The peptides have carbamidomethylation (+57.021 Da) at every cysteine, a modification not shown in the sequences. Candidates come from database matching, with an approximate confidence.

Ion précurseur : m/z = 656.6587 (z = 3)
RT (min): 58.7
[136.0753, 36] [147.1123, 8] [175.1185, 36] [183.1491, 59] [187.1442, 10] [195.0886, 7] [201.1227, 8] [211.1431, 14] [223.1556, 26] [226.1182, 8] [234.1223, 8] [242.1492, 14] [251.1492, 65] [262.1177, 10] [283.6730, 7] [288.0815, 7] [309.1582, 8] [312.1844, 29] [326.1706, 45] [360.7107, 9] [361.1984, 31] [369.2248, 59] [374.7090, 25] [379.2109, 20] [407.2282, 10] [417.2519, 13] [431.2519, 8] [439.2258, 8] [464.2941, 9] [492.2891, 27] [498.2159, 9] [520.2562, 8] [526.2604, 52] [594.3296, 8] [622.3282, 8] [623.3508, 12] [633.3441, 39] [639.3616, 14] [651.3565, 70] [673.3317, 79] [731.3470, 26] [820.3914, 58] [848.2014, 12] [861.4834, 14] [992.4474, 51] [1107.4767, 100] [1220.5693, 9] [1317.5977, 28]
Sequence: HGK[+114.0429]TIPIDGDFFSYTR - 0.99
Modifications: a diglycine remnant of ubiquitin on K3
Precursor error: +0.3 ppm
Intensity explained: 62%
Source protein: Aldehyde dehydrogenase, mitochondrial (Aldh2, P47738)
Protein's organism: Mus musculus
Neutral mass: 1966.954 Da
Order not shown by the fragments: H1-G2, K3-I5, G9-D10, Y14-T15
Interpreted peaks: y1 (175.1185), y3 (439.2258), y4 (526.2604), y5 (673.3317), y6 (820.3914), y8 (992.4474), y9 (1107.4767), y10 (1220.5693), y11 (1317.5977), b2 (195.0886), b5 (651.3565), b6^2 (374.7090), b7 (861.4834), b7^2 (431.2519), b4-18 (520.2562), b5-18 (633.3441), int(IP-28) (183.1491), int(IP) (211.1431), int(DGD) (288.0815), int(PID) (326.1706), int(PIDGD) (498.2159), immonium Y (136.0753)

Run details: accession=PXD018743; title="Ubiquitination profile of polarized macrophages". This one is from Mus musculus. Urea lysis, DTT reduction, iodoacetamide alkylation, trypsin digestion, C18 desalting, K-ε-GG antibody enrichment (PTMScan); nanoLC on 30 cm C18 column, Q Exactive Plus data-dependent top 10, positive mode. Recorded for this sample: material: macrophages; treatment: lipopolysaccharide; extract: K-ε-GG ubiquitin remnant peptide enrichment. Digested with trypsin. The fragmentation method was HCD.